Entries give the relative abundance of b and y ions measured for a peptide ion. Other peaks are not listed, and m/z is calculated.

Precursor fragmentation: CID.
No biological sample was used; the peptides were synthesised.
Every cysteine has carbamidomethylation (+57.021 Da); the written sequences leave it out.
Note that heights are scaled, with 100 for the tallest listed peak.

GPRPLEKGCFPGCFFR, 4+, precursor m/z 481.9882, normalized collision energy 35
155.081	1	b2
156.095	1	b3²⁺
161.597	1	y2²⁺
175.119	2	y1
235.132	4	y3²⁺
260.157	1	b7³⁺
261.163	2	b5²⁺
311.183	2	b3
315.147	13	y4²⁺
322.187	9	y2
332.508	1	b9³⁺
343.658	1	y5²⁺
381.531	3	b10³⁺
389.732	8	b7²⁺
392.184	24	y6²⁺
408.235	1	b4
413.882	13	b11³⁺
418.243	2	b8²⁺
425.864	3	y10³⁺
432.889	35	b12³⁺
468.878	3	y11³⁺
469.256	32	y3
486.232	1	b13³⁺
498.258	12	b9²⁺
506.572	1	y12³⁺
521.319	4	b5
535.255	2	b14³⁺
538.923	1	y13³⁺
571.792	100	b10²⁺
574.244	4	y9²⁺
584.278	9	b15³⁺
590.957	12	y14³⁺
620.319	1	b11²⁺
623.308	3	y15³⁺
638.292	1	y10²⁺
648.830	36	b12²⁺
650.362	8	b6
686.308	13	y5
728.845	13	b13²⁺
759.355	1	y12²⁺
778.457	2	b7
783.361	7	y6
802.379	1	b14²⁺
835.478	1	b8
1147.481	1	y9

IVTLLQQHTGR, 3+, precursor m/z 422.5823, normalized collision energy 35
167.098	1	y3²⁺
175.119	1	y1
213.160	100	b2
232.140	2	y2
235.627	2	y4²⁺
299.656	10	y5²⁺
314.207	11	b3
333.188	7	y3
363.686	12	y6²⁺
420.228	1	y7²⁺
427.292	3	b4
467.279	1	b8²⁺
470.247	7	y4
476.770	30	y8²⁺
517.803	1	b9²⁺
540.376	6	b5
546.314	1	b10²⁺
576.828	36	y10²⁺
598.306	12	y5
668.434	1	b6
726.364	4	y6
839.448	2	y7
952.532	1	y8

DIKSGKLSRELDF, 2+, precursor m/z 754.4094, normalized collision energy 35
229.118	1	b2
281.113	1	y2
315.184	1	b6²⁺
357.213	2	b3
371.727	1	b7²⁺
394.197	1	y3
415.243	1	b8²⁺
440.232	1	y7²⁺
444.245	5	b4
493.293	1	b9²⁺
501.267	2	b5
504.280	1	y8²⁺
523.240	1	y4
532.790	1	y9²⁺
557.814	22	b10²⁺
576.306	5	y10²⁺
614.356	43	b11²⁺
629.362	5	b6
640.354	29	y11²⁺
671.870	100	b12²⁺
679.341	5	y5
696.896	70	y12²⁺
742.446	2	b7
766.373	13	y6
829.478	2	b8
879.457	19	y7
985.579	3	b9
1007.552	5	y8
1064.573	19	y9
1114.621	4	b10
1151.605	36	y10
1227.706	1	b11
1279.700	3	y11
1342.733	1	b12

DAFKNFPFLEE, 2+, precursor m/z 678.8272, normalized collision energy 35
277.103	13	y2
288.642	1	b5²⁺
334.140	6	b3
362.177	1	b6²⁺
390.187	14	y3
410.703	1	b7²⁺
462.235	4	b4
484.237	2	b8²⁺
512.261	5	y8²⁺
537.255	9	y4
540.779	16	b9²⁺
576.278	7	b5
585.795	35	y9²⁺
605.301	88	b10²⁺
621.314	1	y10²⁺
634.308	100	y5
723.346	74	b6
781.377	10	y6
820.399	10	b7
895.420	10	y7
967.467	29	b8
1023.515	19	y8
1080.551	67	b9
1170.583	4	y9
1209.594	12	b10
1241.620	1	y10

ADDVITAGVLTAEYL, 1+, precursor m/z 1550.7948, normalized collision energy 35
495.245	1	y4
514.251	1	b5
596.293	2	y5
615.298	1	b6
686.336	3	b7
709.377	3	y6
743.357	5	b8
808.445	2	y7
842.425	19	b9
865.467	9	y8
936.504	4	y9
955.509	21	b10
1037.551	9	y10
1056.557	19	b11
1127.594	23	b12
1150.635	4	y11
1249.704	1	y12
1256.637	66	b13
1364.731	1	y13
1419.700	100	b14
1479.758	1	y14

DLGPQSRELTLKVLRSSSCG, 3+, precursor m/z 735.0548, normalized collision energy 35
229.118	5	b2
236.070	3	y2
286.140	9	b3
323.102	4	y3
327.137	6	y6²⁺
383.193	5	b4
410.134	5	y4
433.213	13	y8²⁺
442.217	7	b8²⁺
497.166	22	y5
497.261	22	y9²⁺
511.251	6	b5
549.283	15	b10²⁺
553.803	12	y10²⁺
598.283	10	b6
604.327	29	y11²⁺
653.267	52	y6
669.872	33	b12²⁺
719.407	28	b13²⁺
725.390	91	y13²⁺
754.384	5	b7
766.351	62	y7
775.949	6	b14²⁺
803.441	5	y14²⁺
846.957	14	y15²⁺
853.999	29	b15²⁺
865.420	100	y8
883.427	29	b8
897.515	16	b16²⁺
910.986	4	y16²⁺
959.512	27	y17²⁺
984.547	12	b18²⁺
988.023	65	y18²⁺
993.515	35	y9
996.511	21	b9
1044.565	4	y19²⁺
1064.563	2	b19²⁺
1097.559	22	b10
1106.599	12	y10
1207.646	11	y11
1210.643	30	b11
1320.730	1	y12
1338.738	4	b12
1449.773	1	y13
1550.890	1	b14
1605.874	1	y14

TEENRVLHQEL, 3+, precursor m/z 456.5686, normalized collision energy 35
132.102	2	y1
231.098	21	b2
261.145	1	y2
315.646	1	b5²⁺
320.177	1	y5²⁺
360.140	3	b3
365.180	2	b6²⁺
389.203	3	y3
421.722	1	b7²⁺
447.761	25	y7²⁺
490.251	8	b8²⁺
504.783	10	y8²⁺
526.262	2	y4
554.281	8	b9²⁺
569.304	100	y9²⁺
618.802	44	b10²⁺
633.826	28	y10²⁺
639.346	3	y5
729.353	1	b6
738.414	1	y6
842.437	1	b7
979.496	1	b8
1008.559	1	y8

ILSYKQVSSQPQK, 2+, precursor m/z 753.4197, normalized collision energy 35
227.175	5	b2
275.171	2	y2
314.207	7	b3
367.216	1	b6²⁺
372.224	70	y3
387.211	1	y7²⁺
451.241	1	y8²⁺
460.266	4	b8²⁺
477.271	4	b4
500.283	5	y4
515.288	13	y9²⁺
567.811	2	b10²⁺
587.315	23	y5
596.820	21	y10²⁺
605.366	10	b5
616.338	3	b11²⁺
640.336	100	y11²⁺
674.347	73	y6
680.367	6	b12²⁺
696.878	29	y12²⁺
733.424	23	b6
773.415	48	y7
832.493	36	b7
901.474	76	y8
919.525	14	b8
1006.557	13	b9
1029.569	33	y9
1134.615	56	b10
1192.632	10	y10
1231.668	2	b11
1279.664	24	y11
1359.727	6	b12
1392.748	1	y12

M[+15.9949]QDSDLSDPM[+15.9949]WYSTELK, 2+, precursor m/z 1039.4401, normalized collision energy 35
389.239	2	y3
391.128	4	b3
478.160	4	b4
490.287	5	y4
537.252	1	y8²⁺
577.319	23	y5
593.187	12	b5
643.292	2	y10²⁺
686.808	1	y11²⁺
706.271	21	b6
740.383	21	y6
743.350	2	y12²⁺
793.303	12	b7
800.864	1	y13²⁺
844.380	6	y14²⁺
908.330	55	b8
926.462	10	y7
965.922	3	y16²⁺
1005.383	1	b9
1073.497	2	y8
1152.418	6	b10
1170.550	100	y9
1285.577	41	y10
1338.498	10	b11
1372.609	52	y11
1485.693	18	y12
1501.561	10	b12
1588.593	2	b13
1600.720	5	y13
1687.752	7	y14
1689.641	2	b14
1802.779	5	y15
1818.683	2	b15
1930.838	1	y16
1931.767	2	b16

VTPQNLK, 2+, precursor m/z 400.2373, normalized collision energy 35
147.113	1	y1
201.123	42	b2
260.197	1	y2
298.176	1	b3
300.179	73	y5²⁺
350.703	2	y6²⁺
374.240	1	y3
426.235	1	b4
502.298	1	y4
540.278	1	b5
599.351	100	y5
653.362	1	b6
700.399	1	y6